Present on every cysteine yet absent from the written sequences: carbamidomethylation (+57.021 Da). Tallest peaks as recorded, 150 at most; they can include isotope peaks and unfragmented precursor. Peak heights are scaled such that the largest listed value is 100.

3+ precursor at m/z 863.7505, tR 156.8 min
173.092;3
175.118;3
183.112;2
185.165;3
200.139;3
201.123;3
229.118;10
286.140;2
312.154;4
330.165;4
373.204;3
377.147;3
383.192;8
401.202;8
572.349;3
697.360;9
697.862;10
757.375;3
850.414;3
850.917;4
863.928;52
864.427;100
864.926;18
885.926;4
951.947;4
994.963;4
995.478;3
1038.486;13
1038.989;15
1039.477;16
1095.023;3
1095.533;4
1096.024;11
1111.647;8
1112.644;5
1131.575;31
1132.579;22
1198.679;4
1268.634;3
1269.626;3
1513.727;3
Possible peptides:
1) IDTAISSMAWGTSHPGTESMVAALR - 90%
Modifications: none
Elemental formula: C110H177N31O37S2
Monoisotopic mass: 2588.2363 Da
Matched intensity: 39%
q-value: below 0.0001
Protein: Probable transcarboxylase subunit (PA5435, Q9HTD1)
Protein's organism: Pseudomonas aeruginosa
Neutral mass: 2588.230 Da
Labelled peaks:
  173.092 internal-TA
  175.118 y1
  201.123 a2
  229.118 b2
  312.154 b3-H2O
  330.165 b3
  373.204 a4
  377.147 internal-SSMA
  383.192 b4-H2O
  401.202 b4
  757.375 y15²⁺
  850.414 y16²⁺
  850.917 y16²⁺+i
  885.926 y17²⁺
  994.963 y19²⁺
  1038.486 y20²⁺
  1038.989 y20²⁺+i
  1095.023 y21²⁺
  1095.533 y21²⁺+i
  1131.575 y11
  1132.579 y11+i
  1268.634 y12
  1513.727 y15

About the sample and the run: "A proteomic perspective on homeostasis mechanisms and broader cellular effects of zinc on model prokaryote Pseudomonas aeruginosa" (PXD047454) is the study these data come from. Source species: Pseudomonas aeruginosa PAO1. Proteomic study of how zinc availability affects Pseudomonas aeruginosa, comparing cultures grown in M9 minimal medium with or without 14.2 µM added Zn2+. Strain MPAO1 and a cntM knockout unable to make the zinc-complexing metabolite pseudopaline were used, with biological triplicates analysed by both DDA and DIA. Conditions of this sample: material: cells; medium: M9 minimal medium; time: 16 h (mid-log phase). The enzyme used for digestion was trypsin. Instrument used: Q Exactive.